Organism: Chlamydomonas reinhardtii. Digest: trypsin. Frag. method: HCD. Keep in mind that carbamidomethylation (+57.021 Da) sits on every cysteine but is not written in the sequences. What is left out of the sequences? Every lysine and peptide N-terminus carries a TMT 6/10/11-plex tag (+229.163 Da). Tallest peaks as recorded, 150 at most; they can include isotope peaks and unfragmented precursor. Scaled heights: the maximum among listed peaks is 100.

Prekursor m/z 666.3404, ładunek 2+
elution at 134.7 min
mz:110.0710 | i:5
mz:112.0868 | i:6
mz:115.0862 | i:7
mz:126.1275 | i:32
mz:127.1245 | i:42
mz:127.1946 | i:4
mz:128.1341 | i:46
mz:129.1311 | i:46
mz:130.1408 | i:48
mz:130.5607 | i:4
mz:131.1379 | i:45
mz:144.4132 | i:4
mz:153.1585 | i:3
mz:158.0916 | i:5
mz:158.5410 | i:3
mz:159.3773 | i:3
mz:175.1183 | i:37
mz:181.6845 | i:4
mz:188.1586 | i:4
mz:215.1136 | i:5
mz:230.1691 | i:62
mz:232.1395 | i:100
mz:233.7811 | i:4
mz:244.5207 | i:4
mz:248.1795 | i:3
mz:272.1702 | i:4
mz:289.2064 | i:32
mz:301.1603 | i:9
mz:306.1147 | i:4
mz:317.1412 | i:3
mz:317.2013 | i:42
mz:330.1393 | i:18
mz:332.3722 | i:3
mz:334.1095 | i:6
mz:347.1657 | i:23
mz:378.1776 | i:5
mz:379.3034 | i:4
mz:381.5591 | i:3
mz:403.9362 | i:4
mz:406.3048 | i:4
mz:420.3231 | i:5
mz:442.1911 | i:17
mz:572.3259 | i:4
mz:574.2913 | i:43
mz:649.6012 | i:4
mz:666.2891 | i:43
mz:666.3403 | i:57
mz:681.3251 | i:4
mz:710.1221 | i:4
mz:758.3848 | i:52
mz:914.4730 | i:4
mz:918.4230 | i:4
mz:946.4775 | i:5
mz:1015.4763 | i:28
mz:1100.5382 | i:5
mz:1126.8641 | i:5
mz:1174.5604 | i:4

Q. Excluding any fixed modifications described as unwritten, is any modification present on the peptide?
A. Yes, it has deamidation on N10.

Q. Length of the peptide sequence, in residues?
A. The peptide has 12 residues.

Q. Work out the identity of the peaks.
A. y1 at 175.1183, y2 at 232.1395, y3 at 347.1657, y6 at 574.2913, y10 at 918.4230, y11 at 1015.4763, b1 at 317.2013, b4 at 572.3259, b6 at 758.3848, b8 at 914.4730, b10 at 1100.5382, y1-NH3 at 158.0916, y2-NH3 at 215.1136, y3-NH3 at 330.1393, a1 at 289.2064, prec²⁺ at 666.3403, int PGTAD at 442.1911, immonium R-NH3 at 112.0868, intact tag at 230.1691, reporter at 126.1275, reporter at 127.1245, reporter at 128.1341, reporter at 129.1311, reporter at 130.1408, reporter at 131.1379

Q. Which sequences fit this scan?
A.
#1 SPGTADVGAN[+0.9840]GR, 99%

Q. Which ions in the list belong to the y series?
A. y1, y2, y3, y6, y10 and y11.

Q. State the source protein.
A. Flagellar associated protein (CHLRE_12g518050v5, A0A2K3D3W4), residues 220 to 231.

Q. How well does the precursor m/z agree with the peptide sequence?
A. -1.3 ppm, based on a calculated m/z of 666.3413.